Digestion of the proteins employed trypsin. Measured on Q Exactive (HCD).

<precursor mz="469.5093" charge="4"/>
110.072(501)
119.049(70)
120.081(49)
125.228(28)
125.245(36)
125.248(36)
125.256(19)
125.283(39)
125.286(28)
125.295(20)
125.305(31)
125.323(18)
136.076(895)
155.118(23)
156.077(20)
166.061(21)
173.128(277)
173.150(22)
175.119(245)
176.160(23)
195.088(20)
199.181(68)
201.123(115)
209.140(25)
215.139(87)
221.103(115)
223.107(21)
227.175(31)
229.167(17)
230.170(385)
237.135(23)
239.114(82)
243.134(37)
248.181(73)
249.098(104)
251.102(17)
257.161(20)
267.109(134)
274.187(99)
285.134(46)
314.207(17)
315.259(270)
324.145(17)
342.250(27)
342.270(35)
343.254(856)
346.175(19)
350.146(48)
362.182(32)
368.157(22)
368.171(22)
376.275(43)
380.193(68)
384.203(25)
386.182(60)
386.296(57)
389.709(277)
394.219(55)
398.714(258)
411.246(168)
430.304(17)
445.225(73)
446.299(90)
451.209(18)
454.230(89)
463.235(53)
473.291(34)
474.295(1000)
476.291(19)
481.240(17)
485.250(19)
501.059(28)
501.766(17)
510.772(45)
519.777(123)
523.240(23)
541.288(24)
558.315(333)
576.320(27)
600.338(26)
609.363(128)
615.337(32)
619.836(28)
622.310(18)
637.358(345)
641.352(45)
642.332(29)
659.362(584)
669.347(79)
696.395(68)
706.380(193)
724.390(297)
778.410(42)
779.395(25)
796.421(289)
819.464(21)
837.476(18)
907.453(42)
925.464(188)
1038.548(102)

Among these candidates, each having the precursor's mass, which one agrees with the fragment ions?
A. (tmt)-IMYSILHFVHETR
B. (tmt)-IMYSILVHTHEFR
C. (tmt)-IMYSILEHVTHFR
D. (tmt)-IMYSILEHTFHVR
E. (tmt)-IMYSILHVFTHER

D, that is, (tmt)-IMYSILEHTFHVR. Matched fragment ions of the b and y series: 12 for A, 12 for B, 15 for C, 18 for D and 12 for E.

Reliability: 0.99
Fragment matches: 110.072 imm(H), 120.081 imm(F), 136.076 imm(Y), 173.128 internal SI-CO, 175.119 y1, 199.181 internal IL-CO, 201.123 internal SI, 209.140 internal HV-CO, 215.139 internal LE-CO, 221.103 internal HT-H2O, 223.107 internal YS-CO, 227.175 internal IL, 230.170 tag ion, 237.135 internal HV, 239.114 internal HT, 243.134 internal LE, 249.098 internal EH-H2O, 251.102 internal YS, 257.161 y2-NH3, 267.109 internal EH, 274.187 y2, 285.134 internal FH, 314.207 internal SIL, 315.259 a1, 343.254 b1, 350.146 internal EHT-H2O, 362.182 internal LEH-H2O, 368.157 internal EHT, 368.171 internal HTF-H2O, 380.193 internal LEH, 384.203 internal FHV, 386.182 internal HTF, 389.709 y6-H2O^2+, 394.219 y3-NH3, 398.714 y6^2+, 411.246 y3, 446.299 a2, 454.230 y7-H2O^2+, 463.235 y7^2+, 474.295 b2, 481.240 internal LEHT, 485.250 internal TFHV, 510.772 y8-H2O^2+, 519.777 y8^2+, 523.240 internal HTFH, 541.288 y4-NH3, 558.315 y4, 576.320 y9^2+, 609.363 a3, 619.836 y10^2+, 637.358 b3, 641.352 y5-H2O, 642.332 y5-NH3, 659.362 y5, 696.395 a4, 706.380 b4-H2O, 724.390 b4, 778.410 y6-H2O, 779.395 y6-NH3, 796.421 y6, 819.464 b5-H2O, 837.476 b5, 907.453 y7-H2O, 925.464 y7, 1038.548 y8